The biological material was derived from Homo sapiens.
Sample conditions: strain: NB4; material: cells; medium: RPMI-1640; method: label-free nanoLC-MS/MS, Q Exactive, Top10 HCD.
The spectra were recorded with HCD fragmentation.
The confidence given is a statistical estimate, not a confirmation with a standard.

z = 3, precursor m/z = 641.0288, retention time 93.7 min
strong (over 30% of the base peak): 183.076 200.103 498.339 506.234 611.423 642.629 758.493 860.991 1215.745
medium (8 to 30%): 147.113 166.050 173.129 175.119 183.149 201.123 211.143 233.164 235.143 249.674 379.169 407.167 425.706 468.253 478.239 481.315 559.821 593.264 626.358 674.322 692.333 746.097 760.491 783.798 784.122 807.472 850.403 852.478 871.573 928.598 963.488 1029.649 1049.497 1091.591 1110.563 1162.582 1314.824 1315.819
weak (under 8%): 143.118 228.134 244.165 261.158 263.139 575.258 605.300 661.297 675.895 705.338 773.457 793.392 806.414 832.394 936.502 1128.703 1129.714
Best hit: AQPGDHVSVTGIFLPILR via the M+1 peak - probable
Calculated monoisotopic mass: 1919.0629 Da | From protein: DNA replication licensing factor MCM7 (MCM7, P33993) | Location: 265-282 | Taxon: Homo sapiens | Measured neutral mass: 1920.065 Da (M+1 peak) | Order taken from the database: A1-Q2, P3-H6, P15-L17
Labelled peaks: 175.12 y1; 498.34 y4; 249.67 y4^2+; 611.42 y5; 758.49 y6; 871.57 y7; 928.60 y8; 1029.65 y9; 1128.70 y10; 1215.75 y11; 1314.82 y12; 860.99 y16^2+; 200.10 b2; 705.34 b7; 1049.50 b11; 1162.58 b12; 481.32 y4-NH3; 852.48 y16-NH3^2+; 183.08 b2-NH3; 173.13 int(VT-CO); 183.15 int(LP-CO); 201.12 int(VT); 211.14 int(LP); 233.16 int(IF-CO); 261.16 int(IF); 407.17 int(PGDH); 506.23 int(PGDHV); 593.26 int(PGDHVS); 1129.71 y10 13C; 1315.82 y12 13C